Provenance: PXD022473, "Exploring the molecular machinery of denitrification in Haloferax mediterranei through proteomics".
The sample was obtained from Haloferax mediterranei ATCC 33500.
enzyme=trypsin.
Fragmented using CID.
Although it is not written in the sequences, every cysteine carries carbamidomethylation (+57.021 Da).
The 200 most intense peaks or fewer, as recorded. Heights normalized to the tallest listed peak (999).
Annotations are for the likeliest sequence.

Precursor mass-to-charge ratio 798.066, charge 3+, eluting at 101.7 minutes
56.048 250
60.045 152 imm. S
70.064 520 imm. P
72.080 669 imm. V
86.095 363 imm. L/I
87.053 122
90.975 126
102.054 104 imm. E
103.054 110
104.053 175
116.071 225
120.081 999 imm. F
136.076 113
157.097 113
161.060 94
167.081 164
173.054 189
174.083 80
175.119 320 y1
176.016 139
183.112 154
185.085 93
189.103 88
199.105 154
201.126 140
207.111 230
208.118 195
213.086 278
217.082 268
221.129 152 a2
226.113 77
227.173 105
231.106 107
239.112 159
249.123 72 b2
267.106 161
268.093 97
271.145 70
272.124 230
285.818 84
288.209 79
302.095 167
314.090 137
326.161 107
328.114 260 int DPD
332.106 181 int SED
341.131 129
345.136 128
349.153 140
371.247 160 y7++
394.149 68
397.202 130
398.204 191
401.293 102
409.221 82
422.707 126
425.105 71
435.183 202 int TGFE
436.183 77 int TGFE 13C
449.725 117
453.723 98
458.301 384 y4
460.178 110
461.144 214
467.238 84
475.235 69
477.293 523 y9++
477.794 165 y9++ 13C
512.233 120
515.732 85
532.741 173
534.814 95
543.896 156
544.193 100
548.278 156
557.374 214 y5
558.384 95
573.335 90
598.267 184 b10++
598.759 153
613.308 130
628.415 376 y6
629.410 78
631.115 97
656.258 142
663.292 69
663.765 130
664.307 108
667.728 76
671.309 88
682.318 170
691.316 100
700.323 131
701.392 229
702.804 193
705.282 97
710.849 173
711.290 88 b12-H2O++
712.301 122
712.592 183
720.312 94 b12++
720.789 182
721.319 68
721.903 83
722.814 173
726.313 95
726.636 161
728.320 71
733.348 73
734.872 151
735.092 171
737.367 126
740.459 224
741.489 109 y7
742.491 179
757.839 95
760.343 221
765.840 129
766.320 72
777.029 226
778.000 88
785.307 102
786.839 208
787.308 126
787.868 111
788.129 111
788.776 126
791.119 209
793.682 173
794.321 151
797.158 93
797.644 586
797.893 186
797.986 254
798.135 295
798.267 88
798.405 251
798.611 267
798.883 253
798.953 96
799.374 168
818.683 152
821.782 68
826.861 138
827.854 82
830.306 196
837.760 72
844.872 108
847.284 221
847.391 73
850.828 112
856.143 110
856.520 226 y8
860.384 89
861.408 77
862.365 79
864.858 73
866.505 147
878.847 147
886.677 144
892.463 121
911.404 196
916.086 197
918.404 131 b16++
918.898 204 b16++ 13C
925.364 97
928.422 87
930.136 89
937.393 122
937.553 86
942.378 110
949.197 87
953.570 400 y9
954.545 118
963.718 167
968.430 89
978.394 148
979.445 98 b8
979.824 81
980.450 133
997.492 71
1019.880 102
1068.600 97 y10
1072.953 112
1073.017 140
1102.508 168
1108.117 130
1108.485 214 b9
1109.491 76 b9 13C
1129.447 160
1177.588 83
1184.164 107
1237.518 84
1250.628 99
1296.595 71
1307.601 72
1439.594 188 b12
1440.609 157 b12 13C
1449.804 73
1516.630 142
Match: FTGFEHFIESEDPDLAVGLIR
Match probability: 90%
Elemental formula: C110H162N26O34; Calculated mass: 2391.1747 Da; Explained intensity: 27%; Protein match: Nucleotide pyrophosphatase (HFX_1590, I3R4Y6); Position in protein: 171-191; Taxon: Haloferax mediterranei; Neutral mass: 2391.176 Da; Order taken from the database: F1-T2, G3-I8, G18-I20